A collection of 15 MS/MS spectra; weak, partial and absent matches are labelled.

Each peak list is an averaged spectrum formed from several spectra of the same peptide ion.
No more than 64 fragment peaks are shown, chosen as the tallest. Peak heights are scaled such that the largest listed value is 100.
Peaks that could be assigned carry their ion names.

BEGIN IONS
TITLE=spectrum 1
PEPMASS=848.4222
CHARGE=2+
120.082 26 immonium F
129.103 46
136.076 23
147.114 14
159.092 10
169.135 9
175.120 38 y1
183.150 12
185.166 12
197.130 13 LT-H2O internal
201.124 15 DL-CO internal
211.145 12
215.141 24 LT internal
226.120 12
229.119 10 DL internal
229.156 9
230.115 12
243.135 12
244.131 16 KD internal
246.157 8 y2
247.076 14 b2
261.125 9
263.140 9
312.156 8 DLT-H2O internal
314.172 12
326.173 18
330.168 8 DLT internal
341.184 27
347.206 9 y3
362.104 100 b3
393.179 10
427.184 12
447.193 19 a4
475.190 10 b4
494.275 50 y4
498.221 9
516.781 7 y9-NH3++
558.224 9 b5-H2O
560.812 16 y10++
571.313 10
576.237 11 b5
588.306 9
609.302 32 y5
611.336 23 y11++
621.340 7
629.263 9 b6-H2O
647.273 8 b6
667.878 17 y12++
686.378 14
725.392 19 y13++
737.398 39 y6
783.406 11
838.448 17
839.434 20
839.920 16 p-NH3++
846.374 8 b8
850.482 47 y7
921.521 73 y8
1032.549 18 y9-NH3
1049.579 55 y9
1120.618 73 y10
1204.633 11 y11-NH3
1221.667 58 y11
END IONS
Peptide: MDDLTAQALKDFTAR - 0.99
Modifications: none; Intensity explained: 71%; Bonds covered: 13 of 14; Source protein: Protein Syd (syd, P0A8U0)

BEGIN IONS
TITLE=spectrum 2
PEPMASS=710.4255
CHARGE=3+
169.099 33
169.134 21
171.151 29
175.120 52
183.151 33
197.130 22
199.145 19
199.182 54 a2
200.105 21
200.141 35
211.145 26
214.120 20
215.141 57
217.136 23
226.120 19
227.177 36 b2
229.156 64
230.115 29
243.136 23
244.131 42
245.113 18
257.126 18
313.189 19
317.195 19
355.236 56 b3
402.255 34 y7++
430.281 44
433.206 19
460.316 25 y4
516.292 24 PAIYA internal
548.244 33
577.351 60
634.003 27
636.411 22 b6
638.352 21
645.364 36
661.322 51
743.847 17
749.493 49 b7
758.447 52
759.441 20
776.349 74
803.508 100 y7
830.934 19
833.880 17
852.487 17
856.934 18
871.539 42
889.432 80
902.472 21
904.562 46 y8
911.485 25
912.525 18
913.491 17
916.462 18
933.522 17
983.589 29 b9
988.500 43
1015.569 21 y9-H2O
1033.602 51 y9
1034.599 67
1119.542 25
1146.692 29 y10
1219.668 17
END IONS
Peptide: LLQLPAIYALETPFVSLIK - 0.99
Modifications: none; Intensity explained: 27%; Bonds covered: 9 of 18; Source protein: Probable 2-dehydro-3-deoxy-D-pentonate aldolase YjhH (yjhH, P39359)

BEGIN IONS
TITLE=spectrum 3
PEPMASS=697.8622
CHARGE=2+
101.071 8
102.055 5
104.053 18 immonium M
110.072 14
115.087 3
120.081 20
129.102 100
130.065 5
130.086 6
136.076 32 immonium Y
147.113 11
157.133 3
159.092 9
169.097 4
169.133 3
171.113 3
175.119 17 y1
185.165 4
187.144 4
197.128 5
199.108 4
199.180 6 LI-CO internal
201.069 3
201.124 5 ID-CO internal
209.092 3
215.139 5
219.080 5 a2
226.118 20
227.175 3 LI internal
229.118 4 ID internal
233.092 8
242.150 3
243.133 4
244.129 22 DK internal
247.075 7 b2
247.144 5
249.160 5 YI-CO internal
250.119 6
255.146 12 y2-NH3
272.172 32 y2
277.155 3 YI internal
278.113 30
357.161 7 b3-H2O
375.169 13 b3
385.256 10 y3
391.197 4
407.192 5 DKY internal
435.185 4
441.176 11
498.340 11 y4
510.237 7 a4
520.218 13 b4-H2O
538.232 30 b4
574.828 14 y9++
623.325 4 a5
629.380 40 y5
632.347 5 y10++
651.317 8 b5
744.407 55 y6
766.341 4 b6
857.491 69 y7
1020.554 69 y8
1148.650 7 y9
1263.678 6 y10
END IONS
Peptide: MDKYIDMLIPR - 0.99
Modifications: none; Intensity explained: 63%; Bonds covered: 10 of 10; Source protein: Gamma-glutamyl phosphate reductase (proA, P07004)

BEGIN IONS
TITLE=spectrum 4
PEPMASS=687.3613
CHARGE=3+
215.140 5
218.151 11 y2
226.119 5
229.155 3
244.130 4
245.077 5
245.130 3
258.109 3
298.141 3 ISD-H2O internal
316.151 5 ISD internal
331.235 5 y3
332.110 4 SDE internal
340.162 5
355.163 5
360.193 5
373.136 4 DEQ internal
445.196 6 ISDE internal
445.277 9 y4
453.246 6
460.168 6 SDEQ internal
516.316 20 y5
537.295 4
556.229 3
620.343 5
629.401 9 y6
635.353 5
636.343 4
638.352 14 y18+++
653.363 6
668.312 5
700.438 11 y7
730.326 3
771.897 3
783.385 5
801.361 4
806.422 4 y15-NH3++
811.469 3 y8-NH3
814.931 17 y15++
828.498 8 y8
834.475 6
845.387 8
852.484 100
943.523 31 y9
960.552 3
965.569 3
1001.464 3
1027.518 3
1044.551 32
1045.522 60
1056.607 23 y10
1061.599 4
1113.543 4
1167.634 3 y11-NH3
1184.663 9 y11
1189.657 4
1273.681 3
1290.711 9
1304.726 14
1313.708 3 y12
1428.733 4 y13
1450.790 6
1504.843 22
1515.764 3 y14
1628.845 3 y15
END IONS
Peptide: M[Oxidation]GVKISDEQLDQAIANIAK - 0.99
Modifications: oxidation on M1; Intensity explained: 37%; Bonds covered: 15 of 18; Source protein: Chaperone SurA (surA, P0ABZ6)

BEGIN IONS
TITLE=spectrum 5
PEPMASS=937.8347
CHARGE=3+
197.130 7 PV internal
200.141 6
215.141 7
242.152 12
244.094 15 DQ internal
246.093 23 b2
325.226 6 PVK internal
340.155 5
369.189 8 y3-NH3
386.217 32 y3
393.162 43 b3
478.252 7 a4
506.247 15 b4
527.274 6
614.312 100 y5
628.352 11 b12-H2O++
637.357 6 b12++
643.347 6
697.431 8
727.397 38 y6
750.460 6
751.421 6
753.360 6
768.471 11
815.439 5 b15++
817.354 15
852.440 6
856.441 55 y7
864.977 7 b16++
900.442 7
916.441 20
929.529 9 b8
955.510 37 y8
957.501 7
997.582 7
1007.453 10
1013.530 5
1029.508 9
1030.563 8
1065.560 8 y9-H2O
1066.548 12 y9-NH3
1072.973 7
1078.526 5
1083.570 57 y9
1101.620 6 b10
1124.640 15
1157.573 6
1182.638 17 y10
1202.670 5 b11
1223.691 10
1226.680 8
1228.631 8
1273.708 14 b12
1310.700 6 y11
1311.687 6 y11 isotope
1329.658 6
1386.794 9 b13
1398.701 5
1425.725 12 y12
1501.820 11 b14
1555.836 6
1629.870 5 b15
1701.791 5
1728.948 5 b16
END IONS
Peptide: MNFLPVKVTATAIDQVQVELPMPNR - 0.99
Modifications: none; Intensity explained: 70%; Bonds covered: 16 of 24; Source protein: Maltose/maltodextrin import ATP-binding protein MalK (malK, P68187)

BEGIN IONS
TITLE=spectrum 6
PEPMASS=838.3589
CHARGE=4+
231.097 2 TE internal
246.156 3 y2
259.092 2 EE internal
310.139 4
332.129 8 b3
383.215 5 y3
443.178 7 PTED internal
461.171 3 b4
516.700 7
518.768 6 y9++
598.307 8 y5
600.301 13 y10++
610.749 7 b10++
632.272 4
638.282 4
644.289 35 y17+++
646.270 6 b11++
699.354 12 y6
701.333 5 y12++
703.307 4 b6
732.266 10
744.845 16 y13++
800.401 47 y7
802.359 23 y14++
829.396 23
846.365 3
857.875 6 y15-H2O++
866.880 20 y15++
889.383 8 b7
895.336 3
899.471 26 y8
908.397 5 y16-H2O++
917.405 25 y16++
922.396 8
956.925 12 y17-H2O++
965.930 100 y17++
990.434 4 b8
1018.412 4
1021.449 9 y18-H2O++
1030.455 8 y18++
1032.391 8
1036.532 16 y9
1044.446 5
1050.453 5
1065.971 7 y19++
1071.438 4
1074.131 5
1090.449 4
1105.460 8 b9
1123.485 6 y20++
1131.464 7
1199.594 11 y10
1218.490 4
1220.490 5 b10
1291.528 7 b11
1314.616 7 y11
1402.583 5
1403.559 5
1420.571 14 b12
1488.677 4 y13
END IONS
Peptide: MAEENKWTDN[Deamidated]AEPTEDSSDYHVTTSQHAR - 0.99
Modifications: deamidation on N10; Intensity explained: 81%; Bonds covered: 23 of 28; Source protein: Translation initiation factor IF-2 (infB, P0A705)

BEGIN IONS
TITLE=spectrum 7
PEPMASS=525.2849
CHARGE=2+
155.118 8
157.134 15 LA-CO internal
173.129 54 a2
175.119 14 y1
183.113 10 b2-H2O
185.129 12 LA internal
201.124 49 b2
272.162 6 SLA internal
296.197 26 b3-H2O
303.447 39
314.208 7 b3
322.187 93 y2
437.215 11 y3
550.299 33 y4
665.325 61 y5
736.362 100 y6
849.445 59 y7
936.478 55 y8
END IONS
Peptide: LSLADIDFR - 0.99
Modifications: none; Intensity explained: 93%; Bonds covered: 8 of 8

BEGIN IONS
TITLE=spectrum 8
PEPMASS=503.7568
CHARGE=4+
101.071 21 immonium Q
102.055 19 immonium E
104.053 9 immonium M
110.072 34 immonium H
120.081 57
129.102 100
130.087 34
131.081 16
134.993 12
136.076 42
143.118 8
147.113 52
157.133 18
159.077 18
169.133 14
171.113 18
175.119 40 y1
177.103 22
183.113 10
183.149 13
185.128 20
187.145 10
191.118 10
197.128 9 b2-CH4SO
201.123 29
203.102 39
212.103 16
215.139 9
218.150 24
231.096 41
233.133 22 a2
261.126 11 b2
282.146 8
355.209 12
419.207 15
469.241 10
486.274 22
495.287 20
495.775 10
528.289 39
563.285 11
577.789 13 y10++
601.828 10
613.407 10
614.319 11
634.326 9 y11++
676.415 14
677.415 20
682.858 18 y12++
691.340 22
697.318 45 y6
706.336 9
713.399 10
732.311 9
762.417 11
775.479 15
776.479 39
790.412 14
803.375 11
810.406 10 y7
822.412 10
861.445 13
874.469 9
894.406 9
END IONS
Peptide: M[Oxidation]LSATQPLSEKLPAHGC[Carbamidomethyl]R - 0.90
Modifications: oxidation on M1 and carbamidomethylation on C17; Intensity explained: 20%; Bonds covered: 7 of 17; Source protein: Ditrans,polycis-undecaprenyl-diphosphate synthase ((2E,6E)-farnesyl-diphosphate specific) (ispU, P60472)

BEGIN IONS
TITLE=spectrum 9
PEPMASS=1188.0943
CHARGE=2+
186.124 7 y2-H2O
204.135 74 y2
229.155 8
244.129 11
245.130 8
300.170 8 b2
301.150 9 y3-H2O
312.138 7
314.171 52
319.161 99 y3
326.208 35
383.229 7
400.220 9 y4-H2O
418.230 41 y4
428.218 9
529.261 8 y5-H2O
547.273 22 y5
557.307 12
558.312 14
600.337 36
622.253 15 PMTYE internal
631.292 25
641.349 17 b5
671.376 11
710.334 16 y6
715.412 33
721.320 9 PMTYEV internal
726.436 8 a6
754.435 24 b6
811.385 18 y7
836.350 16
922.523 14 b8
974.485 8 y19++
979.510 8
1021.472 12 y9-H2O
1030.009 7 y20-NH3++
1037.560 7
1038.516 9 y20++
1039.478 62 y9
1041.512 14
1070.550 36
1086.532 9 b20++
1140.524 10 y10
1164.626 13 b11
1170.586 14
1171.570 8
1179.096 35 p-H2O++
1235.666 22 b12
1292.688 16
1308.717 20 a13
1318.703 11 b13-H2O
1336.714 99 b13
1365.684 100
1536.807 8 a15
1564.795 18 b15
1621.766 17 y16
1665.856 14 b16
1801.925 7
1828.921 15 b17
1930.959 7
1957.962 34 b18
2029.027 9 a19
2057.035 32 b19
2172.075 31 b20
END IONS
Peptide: LWQGRLPAGGQATPMTYEVN[Deamidated]GK - 0.99
Modifications: deamidation on N20; Intensity explained: 64%; Bonds covered: 14 of 21; Source protein: Quinoprotein glucose dehydrogenase (gcd, P15877)

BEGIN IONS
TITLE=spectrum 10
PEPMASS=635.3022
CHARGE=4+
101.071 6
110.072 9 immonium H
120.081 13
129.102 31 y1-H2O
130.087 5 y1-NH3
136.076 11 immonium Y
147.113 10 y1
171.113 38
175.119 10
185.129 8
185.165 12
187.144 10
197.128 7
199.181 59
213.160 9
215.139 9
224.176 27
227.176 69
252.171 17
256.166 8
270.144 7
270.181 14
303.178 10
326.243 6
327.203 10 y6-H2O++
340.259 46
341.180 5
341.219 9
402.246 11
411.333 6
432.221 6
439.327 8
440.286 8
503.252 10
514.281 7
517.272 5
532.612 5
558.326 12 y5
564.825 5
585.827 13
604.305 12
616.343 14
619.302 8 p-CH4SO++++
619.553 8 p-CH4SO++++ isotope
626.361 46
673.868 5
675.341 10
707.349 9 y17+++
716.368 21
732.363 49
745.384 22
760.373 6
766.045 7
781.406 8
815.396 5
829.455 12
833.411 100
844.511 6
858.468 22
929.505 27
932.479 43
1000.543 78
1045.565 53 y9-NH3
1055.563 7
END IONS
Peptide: M[Oxidation]GVDPWHNWEAHYEVLPGKEK - 0.55

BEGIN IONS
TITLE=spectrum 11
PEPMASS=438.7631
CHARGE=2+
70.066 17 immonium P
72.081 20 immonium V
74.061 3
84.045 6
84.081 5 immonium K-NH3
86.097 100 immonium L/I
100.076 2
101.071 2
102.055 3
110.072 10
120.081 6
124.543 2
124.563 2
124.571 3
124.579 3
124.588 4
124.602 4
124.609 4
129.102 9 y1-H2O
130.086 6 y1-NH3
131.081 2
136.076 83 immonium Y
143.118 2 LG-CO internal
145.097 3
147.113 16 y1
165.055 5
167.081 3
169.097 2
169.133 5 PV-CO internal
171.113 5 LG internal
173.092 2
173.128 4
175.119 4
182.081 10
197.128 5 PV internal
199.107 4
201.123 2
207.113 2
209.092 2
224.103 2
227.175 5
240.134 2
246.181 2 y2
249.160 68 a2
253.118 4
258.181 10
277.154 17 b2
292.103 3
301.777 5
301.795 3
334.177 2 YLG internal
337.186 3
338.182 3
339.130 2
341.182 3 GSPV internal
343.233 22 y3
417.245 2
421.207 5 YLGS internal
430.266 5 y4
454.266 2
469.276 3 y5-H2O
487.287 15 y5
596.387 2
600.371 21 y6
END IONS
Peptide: LYLGSPVK - 0.99
Modifications: none; Intensity explained: 75%; Bonds covered: 6 of 7; Source protein: Protein YrdA (yrdA, P0A9W9)

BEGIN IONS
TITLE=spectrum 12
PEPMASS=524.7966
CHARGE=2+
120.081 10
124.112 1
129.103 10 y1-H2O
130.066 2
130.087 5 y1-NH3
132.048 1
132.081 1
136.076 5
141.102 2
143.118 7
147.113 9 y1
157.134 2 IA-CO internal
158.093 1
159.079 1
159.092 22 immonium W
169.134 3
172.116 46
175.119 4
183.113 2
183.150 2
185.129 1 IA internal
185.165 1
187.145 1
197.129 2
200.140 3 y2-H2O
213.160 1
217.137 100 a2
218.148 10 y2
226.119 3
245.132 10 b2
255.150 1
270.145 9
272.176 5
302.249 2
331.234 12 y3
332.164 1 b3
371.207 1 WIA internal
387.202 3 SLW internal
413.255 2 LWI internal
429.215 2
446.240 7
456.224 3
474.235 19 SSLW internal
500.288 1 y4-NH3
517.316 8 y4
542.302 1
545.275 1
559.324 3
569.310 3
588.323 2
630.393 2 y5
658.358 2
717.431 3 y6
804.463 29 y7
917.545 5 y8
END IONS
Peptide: MISSLWIAK - 0.99
Modifications: none; Intensity explained: 65%; Bonds covered: 8 of 8; Source protein: Flagellar basal-body rod protein FlgG (flgG, P0ABX5)

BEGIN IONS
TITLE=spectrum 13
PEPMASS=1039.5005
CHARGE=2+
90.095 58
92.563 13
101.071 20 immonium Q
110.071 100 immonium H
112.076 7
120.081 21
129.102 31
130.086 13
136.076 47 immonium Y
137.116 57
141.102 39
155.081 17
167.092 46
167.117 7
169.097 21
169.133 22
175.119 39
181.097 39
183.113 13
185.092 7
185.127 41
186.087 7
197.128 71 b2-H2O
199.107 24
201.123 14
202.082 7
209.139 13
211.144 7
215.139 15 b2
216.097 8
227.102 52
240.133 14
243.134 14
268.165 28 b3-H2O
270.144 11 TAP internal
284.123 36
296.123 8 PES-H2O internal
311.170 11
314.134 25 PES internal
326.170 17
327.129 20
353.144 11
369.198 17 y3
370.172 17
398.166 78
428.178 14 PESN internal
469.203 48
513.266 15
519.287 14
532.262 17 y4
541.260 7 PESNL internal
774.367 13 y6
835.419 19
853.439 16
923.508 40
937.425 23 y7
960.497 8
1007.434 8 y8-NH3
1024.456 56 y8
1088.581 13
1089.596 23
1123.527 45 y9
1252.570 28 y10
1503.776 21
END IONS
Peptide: LTAPESNLEVSYQNYHRG - 0.90
Modifications: none; Intensity explained: 34%; Bonds covered: 8 of 17; Source protein: Protein YdgA (ydgA, P77804)

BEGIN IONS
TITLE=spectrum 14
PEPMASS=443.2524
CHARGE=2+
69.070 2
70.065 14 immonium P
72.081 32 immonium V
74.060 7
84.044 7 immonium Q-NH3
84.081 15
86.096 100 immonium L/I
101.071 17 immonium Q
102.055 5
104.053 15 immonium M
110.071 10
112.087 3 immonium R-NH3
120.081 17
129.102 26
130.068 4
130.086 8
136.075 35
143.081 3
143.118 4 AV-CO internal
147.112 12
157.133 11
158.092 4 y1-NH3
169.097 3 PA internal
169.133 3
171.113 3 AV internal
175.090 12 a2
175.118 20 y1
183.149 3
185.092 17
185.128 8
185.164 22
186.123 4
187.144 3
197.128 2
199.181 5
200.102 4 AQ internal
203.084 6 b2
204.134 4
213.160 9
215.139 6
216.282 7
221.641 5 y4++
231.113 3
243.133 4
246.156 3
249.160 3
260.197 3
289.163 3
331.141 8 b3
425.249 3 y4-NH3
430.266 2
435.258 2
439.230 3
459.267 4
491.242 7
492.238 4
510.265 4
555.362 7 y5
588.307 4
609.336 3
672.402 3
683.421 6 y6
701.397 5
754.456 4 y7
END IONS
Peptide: MAQLPAVR - 0.99
Modifications: none; Intensity explained: 47%; Bonds covered: 5 of 7; Source protein: Flagellum-specific ATP synthase (fliI, P52612)

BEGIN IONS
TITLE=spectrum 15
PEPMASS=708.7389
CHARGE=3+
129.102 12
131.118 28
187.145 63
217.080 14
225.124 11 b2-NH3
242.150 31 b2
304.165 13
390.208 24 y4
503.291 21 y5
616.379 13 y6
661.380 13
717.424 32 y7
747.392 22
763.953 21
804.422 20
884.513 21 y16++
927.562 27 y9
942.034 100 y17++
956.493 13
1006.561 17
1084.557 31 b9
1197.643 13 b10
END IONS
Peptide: LQDEITLRDLPITLLGGTR - 0.90
Modifications: none; Intensity explained: 58%; Bonds covered: 8 of 18

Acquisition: Species sampled: Escherichia coli. Fragmentation mode: HCD.